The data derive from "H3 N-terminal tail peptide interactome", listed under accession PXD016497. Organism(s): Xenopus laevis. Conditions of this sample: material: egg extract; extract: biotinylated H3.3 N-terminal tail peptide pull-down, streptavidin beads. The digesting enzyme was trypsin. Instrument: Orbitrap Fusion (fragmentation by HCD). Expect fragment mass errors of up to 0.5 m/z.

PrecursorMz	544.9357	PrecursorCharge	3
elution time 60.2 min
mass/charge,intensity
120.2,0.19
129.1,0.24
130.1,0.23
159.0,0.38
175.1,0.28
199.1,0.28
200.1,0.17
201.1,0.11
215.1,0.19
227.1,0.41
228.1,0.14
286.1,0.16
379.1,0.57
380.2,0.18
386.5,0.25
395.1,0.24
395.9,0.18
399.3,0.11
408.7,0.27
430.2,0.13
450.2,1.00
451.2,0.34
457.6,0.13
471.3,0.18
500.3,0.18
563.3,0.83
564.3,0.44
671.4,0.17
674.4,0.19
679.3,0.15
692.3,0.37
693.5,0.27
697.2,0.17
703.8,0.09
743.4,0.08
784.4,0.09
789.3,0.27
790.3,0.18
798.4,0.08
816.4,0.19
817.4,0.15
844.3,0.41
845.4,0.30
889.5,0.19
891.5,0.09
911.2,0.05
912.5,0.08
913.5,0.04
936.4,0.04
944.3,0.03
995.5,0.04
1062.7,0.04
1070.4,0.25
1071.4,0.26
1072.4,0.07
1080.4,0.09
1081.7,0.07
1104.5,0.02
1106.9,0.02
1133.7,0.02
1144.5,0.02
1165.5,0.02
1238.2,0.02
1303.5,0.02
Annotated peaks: 175.1 y1 +R, 379.1 y3 +FG, 450.2 y4 +A, 563.3 y5 +I, 692.3 y6 +E, 789.3 y7 +P, 395.1 y7++, 936.4 y8 +F, 1080.4 y10 +SG, 430.2 y12+++ +AH, 697.2 b7, 844.3 b8 +F, 471.3 b9++ +P, 1070.4 b10 +E, 215.1 y2-NH3, 674.4 y6-H2O, 1165.5 b11-H2O, 380.2 y3 M+1, 451.2 y4 M+1
Ranking:
1. GTWAHSGFPEIAFGR, probability 99%
Modifications: none
Molecular formula: C76H105N21O20
Mass error: +0.5 ppm
Explained intensity: 46%
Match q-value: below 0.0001
Observed mass: 1631.785 Da
Stretches of unproven order: G1-W3, A4-H5, S6-G7, F13-G14